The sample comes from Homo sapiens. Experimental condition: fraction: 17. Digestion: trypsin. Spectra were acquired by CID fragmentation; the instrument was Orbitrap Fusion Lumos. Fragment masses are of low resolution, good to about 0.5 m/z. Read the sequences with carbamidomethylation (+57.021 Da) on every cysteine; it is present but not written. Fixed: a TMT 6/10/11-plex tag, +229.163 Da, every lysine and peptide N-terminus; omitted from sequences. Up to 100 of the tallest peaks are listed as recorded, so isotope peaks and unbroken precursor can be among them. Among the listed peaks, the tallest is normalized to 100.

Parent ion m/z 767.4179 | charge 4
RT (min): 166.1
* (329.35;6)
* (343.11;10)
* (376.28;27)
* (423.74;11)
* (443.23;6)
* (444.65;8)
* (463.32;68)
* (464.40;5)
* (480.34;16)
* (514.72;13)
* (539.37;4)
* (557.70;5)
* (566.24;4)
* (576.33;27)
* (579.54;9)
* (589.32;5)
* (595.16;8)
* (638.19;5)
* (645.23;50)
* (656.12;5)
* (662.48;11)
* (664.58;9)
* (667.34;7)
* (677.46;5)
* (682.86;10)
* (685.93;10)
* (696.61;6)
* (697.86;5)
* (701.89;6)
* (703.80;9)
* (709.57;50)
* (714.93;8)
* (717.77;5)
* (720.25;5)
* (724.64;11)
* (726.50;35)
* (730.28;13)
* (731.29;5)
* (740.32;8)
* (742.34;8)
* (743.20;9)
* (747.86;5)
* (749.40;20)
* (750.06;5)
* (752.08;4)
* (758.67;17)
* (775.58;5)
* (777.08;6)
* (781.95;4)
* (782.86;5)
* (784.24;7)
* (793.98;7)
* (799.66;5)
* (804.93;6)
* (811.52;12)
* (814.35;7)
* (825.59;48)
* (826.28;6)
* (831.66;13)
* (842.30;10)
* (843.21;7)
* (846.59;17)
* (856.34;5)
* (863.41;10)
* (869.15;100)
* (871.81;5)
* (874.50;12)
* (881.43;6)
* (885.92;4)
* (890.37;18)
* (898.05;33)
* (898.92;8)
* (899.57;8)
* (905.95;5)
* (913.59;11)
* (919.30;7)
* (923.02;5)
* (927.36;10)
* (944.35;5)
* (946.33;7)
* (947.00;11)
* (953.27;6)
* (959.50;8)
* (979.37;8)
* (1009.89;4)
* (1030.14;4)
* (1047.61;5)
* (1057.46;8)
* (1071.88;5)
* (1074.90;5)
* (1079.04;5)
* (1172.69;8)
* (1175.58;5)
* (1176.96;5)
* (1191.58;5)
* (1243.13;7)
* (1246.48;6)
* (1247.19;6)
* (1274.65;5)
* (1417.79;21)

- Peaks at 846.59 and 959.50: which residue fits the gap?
  The peaks are 112.91 apart, matching leucine or isoleucine (L/I) with residue mass 113.08.

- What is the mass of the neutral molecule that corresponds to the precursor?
  Neutral mass = 4 × (m/z − 1.00728) = 3065.642 Da.

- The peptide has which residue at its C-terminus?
  The residue is lysine (K).

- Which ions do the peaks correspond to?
  376.28 → y1 +K
463.32 → y2 +S
576.33 → y3 +I
777.08 → y11++
825.59 → y12++ +P
890.37 → y13++ +E
947.00 → y14++ +L
846.59 → b5
423.74 → b5++
959.50 → b6 +L
480.34 → b6++
1175.58 → b8 +SE
1417.79 → b10 +LE
709.57 → b10++
1172.69 → b18++
464.40 → y2 isotope

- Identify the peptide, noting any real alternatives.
  IFEQVLSELEPLCLAEQDFISK (confident)

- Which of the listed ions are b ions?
  b5, b6, b8, b10 and b18.

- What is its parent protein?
  Exocyst complex component 1 (EXOC1, Q9NV70), residues 514 to 535.

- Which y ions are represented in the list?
  y1, y2, y3, y11, y12, y13 and y14.

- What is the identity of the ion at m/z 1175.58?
  At m/z 1175.58: b8, corresponding to the first 8 residues (IFEQVLSE), charge 1+.